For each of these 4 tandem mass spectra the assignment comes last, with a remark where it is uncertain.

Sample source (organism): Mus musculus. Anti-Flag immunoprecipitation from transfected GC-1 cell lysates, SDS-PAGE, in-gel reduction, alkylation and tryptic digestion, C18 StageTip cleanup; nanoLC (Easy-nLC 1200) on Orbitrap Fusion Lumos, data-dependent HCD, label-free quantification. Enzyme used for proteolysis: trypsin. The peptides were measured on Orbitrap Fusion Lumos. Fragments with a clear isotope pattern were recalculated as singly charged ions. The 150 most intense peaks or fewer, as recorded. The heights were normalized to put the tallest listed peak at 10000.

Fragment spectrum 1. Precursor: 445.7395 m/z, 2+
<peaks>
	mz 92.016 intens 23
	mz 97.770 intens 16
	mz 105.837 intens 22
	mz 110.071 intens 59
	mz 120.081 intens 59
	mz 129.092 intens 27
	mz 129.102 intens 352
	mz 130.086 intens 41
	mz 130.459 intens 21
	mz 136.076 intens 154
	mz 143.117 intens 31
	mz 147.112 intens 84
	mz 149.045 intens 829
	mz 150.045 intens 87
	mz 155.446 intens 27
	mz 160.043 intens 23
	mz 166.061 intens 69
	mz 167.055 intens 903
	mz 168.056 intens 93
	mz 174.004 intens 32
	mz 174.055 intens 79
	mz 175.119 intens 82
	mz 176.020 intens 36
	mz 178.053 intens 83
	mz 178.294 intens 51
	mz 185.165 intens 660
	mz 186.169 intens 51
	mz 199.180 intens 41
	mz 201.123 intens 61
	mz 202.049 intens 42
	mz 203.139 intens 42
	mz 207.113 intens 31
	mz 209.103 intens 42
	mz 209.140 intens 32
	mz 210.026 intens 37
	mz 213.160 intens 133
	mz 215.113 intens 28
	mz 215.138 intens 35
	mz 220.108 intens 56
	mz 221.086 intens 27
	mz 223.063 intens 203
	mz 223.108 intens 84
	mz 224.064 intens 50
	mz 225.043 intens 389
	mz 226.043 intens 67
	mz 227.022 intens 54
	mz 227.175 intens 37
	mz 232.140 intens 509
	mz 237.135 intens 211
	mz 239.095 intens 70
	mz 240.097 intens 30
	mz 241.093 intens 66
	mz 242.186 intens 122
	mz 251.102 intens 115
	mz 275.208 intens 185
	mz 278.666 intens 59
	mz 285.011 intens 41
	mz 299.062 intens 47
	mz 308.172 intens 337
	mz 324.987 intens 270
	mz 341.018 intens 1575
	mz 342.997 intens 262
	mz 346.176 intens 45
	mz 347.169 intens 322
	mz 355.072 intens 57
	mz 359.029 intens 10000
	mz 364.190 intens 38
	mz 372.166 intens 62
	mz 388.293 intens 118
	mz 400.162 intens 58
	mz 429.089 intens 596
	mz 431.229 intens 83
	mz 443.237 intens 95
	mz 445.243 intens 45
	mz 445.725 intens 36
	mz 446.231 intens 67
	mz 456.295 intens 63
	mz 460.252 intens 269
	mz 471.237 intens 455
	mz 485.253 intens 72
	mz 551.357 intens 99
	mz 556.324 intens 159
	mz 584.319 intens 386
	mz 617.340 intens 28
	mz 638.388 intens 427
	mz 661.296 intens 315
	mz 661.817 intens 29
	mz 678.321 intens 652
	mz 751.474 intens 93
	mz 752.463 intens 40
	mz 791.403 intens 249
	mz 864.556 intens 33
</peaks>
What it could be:
1) VLW(diox)DLGR - tentative
Peak identities:
mz,ion
175.119,y1
185.165,a2
186.169,a2 13C
213.160,b2
215.113,y2-NH3
232.140,y2
431.229,b3
460.252,y4
661.296,y5-NH3
678.321,y5
791.403,y6

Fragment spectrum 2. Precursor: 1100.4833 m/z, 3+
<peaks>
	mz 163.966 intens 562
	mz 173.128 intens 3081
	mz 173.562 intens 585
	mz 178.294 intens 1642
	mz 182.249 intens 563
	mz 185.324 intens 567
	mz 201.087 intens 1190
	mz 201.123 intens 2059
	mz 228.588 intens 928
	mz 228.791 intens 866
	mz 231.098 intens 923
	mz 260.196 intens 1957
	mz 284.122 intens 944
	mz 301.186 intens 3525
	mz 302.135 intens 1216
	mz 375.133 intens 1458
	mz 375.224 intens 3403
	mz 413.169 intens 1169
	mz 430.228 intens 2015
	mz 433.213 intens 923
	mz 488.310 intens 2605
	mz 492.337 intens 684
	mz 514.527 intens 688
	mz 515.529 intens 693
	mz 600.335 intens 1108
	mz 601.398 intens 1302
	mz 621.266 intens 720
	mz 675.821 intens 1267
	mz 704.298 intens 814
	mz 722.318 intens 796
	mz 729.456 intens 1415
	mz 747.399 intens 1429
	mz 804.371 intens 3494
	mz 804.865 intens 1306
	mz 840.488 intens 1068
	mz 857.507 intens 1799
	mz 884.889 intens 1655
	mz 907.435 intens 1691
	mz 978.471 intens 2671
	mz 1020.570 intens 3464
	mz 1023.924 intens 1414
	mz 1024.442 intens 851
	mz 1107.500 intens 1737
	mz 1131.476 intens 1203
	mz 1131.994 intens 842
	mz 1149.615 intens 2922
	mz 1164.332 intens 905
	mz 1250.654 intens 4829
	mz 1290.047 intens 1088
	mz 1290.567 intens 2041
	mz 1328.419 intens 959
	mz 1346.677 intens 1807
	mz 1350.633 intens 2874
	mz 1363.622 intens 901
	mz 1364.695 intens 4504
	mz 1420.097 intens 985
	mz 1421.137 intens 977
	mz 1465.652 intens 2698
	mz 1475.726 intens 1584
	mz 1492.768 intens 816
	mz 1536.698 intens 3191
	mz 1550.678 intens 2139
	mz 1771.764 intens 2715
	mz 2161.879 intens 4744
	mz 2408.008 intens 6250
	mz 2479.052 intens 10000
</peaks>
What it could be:
1) TVMENFVAFVDKC(triox)C(cam)AADDKEAC(cam)FAVEGPK - leaning
Peak identities:
mz,ion
173.128,a2
201.087,internal EA
201.123,b2
284.122,internal EGP
301.186,y3
375.133,internal MEN
430.228,y4
600.335,y6
675.821,y12 2+
704.298,b6-H2O
722.318,b6
747.399,y7
804.371,y15 2+
907.435,y8
978.471,y9
1023.924,y18 2+
1107.500,y10
1350.633,y12
1465.652,y13
1536.698,y14
2161.879,y19
2408.008,y21
2479.052,y22

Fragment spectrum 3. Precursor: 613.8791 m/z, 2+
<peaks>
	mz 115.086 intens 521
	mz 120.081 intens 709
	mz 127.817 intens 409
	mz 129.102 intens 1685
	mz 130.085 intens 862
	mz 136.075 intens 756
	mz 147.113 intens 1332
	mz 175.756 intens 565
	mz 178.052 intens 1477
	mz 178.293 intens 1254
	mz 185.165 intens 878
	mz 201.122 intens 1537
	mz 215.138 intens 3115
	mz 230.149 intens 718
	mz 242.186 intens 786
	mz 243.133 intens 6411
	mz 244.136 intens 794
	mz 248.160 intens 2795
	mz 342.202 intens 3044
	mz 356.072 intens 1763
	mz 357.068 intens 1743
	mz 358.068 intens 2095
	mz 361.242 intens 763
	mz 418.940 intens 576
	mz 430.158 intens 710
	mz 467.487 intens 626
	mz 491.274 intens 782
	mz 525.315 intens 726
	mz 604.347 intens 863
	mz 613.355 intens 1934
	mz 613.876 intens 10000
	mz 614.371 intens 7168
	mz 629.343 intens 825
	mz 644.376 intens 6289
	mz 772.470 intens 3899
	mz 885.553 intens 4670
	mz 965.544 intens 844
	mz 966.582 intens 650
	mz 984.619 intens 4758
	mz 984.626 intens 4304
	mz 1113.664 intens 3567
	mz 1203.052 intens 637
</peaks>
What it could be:
1) LEVIKPWITK - confident
Theoretical neutral mass: 1225.7434 Da; Precursor mass error: +0.2 ppm; Taxon: Mus musculus
Peak identities:
mz,ion
129.102,y1-H2O
130.085,y1-NH3
147.113,y1
215.138,a2
230.149,y2-H2O
242.186,internal IK
243.133,b2
244.136,b2 13C
248.160,y2
342.202,b3
361.242,y3
525.315,internal IKPW
613.876,precursor 2+
644.376,y5
772.470,y6
885.553,y7
984.626,y8
1113.664,y9

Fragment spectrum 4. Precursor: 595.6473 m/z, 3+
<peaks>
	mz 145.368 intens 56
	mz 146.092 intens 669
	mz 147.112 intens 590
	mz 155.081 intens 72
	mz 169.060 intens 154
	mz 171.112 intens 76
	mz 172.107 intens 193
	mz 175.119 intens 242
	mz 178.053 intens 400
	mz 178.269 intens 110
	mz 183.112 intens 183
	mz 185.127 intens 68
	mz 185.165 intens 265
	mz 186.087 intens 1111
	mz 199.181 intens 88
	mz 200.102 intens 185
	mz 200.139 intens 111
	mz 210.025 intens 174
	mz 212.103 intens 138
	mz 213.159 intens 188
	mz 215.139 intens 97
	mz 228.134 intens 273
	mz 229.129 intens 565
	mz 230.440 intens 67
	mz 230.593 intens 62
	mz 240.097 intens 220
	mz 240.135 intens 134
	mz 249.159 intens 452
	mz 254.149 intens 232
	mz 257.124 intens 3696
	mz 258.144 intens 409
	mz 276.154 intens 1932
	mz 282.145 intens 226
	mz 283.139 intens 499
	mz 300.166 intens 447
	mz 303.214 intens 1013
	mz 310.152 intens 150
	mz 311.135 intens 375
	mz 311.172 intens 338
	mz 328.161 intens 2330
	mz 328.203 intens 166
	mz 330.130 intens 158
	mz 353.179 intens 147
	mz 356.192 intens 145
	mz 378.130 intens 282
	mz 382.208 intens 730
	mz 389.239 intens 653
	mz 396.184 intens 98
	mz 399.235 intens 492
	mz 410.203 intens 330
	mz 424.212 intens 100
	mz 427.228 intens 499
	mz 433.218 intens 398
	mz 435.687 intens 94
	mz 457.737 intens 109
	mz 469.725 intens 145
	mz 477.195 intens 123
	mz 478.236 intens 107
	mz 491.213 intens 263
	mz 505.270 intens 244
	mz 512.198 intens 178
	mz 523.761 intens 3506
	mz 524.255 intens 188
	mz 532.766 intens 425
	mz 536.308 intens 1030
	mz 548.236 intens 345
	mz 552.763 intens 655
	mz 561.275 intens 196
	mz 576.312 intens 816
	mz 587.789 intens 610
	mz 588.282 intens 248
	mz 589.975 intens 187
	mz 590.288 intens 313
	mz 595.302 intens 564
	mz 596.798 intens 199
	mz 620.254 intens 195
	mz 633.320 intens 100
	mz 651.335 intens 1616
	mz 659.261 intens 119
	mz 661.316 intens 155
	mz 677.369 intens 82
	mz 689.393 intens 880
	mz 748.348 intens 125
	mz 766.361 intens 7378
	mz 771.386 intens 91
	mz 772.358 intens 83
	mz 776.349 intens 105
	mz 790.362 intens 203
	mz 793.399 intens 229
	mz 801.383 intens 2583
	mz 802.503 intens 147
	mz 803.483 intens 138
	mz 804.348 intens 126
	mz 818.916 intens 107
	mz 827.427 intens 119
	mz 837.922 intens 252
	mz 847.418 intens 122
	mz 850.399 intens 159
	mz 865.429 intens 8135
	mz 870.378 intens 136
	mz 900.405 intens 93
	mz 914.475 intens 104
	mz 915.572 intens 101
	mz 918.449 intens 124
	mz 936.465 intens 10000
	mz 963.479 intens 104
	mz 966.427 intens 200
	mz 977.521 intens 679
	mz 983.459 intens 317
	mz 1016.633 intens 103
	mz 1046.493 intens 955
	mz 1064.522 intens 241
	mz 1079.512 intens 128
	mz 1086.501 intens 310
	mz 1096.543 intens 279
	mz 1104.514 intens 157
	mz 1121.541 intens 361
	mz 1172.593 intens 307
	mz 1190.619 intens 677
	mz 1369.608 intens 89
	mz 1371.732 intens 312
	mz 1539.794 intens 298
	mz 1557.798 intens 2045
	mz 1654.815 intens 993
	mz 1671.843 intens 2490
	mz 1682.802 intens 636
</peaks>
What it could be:
1) INGEW(diox)HTIILASDKR - tentative
Peak identities:
mz,ion
175.119,y1
200.139,a2
228.134,b2
303.214,y2
396.184,b4-H2O
435.687,b7 2+
505.270,y4
576.312,y5
589.975,precursor-NH3 3+
677.369,y11-H2O 2+
689.393,y6
827.427,y14-H2O 2+
870.378,b7
966.427,b8-NH3
983.459,b8
1079.512,b9-NH3
1096.543,b9
1371.732,y11
1539.794,y13-H2O
1557.798,y13
1654.815,y14-NH3
1671.843,y14